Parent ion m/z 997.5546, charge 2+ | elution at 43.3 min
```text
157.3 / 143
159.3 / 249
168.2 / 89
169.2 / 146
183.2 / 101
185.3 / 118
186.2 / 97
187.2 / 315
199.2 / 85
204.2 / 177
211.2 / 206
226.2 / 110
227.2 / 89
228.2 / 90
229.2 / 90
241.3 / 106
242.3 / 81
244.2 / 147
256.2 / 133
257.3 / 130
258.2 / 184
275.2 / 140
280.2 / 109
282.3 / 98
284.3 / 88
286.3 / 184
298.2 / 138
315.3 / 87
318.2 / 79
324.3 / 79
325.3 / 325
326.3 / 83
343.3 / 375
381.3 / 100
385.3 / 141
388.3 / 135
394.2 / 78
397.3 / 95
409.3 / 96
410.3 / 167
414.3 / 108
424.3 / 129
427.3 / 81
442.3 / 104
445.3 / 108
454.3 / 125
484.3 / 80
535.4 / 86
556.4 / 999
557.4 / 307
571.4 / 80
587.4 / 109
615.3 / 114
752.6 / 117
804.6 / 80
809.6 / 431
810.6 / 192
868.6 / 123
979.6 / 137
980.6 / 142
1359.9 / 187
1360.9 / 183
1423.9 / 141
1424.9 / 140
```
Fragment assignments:
ion	m/z
a2	159.3
b2-H2O	169.2
b2	187.2
a3 or y2-NH3	258.2
y2	275.2
b3	286.3
a4	315.3
b4-H2O	325.3
b4	343.3
y3	388.3
a5	414.3
b5-H2O	424.3
b5	442.3
y5	556.4
y5 isotope	557.4
b6	571.4
y7	752.6
y8	809.6
y8 isotope	810.6
b9	868.6
y10	979.6
y14	1423.9
y14 isotope	1424.9
First choice: SVVGVEPSIM[Oxidation]GIGPVPAIQK
Probability correct: 99%
Theoretical neutral mass: 1993.0918 Da
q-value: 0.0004
Protein's organism: Apis mellifera
Precursor neutral mass: 1993.095 Da
Stretches of unproven order: S1-V2, P7-I9, G11-I12, P14-V15, P16-A17, Q19-K20

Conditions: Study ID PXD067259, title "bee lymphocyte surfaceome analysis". The sample comes from Apis mellifera. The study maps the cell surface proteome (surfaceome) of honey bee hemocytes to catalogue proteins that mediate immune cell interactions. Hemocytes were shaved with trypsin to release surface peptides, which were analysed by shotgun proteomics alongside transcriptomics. Sample details: material: hemocytes; extract: cell-surface tryptic shaving peptides. The peptides result from digestion with trypsin. How were the spectra acquired? On Orbitrap Exploris 240, using HCD. The fragment scans are low resolution (about ±0.5 m/z).